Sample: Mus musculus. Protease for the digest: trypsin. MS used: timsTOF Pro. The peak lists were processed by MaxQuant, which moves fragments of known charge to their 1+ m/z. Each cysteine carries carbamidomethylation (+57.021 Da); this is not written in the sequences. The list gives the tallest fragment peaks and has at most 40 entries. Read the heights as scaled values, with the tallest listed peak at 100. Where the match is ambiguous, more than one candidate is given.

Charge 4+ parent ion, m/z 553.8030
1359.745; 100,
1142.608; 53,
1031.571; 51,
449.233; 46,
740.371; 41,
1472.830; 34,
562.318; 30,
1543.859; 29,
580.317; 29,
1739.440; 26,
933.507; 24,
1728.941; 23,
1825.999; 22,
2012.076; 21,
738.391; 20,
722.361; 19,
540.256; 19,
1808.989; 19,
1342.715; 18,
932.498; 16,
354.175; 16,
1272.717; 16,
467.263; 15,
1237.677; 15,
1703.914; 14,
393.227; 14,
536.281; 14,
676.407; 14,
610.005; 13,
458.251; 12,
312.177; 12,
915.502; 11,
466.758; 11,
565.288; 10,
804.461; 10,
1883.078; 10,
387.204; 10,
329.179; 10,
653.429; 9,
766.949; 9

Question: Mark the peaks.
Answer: 312.177 -> y2, 329.179 -> SLQ internal, 354.175 -> PGQA internal, 387.204 -> b3, 449.233 -> y3, 466.758 -> y7 2+, 467.263 -> PGQAL internal, 562.318 -> y4, 580.317 -> y9 2+, 722.361 -> b7-H2O, 740.371 -> b7, 932.498 -> y7, 1031.571 -> y8, 1142.608 -> y9-NH3, 1272.717 -> y10, 1342.715 -> y11-NH3, 1359.745 -> y11, 1472.830 -> y12, 1543.859 -> y13, 1728.941 -> y15, 1808.989 -> y16-NH3, 1825.999 -> y16, 2012.076 -> y17

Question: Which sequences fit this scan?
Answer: SLWPGQALSLQVEQLLHHR, 99%

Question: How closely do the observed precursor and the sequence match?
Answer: From the calculated m/z, 553.8051, an error of -3.8 ppm follows.

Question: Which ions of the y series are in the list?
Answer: y2, y3, y4, y7, y8, y9, y10, y11, y12, y13, y15, y16 and y17.

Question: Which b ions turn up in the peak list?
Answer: b3 and b7.

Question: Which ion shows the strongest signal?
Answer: Ion y11 is the peak at m/z 1359.745: the last 11 residues (SLQVEQLLHHR), charge 1+.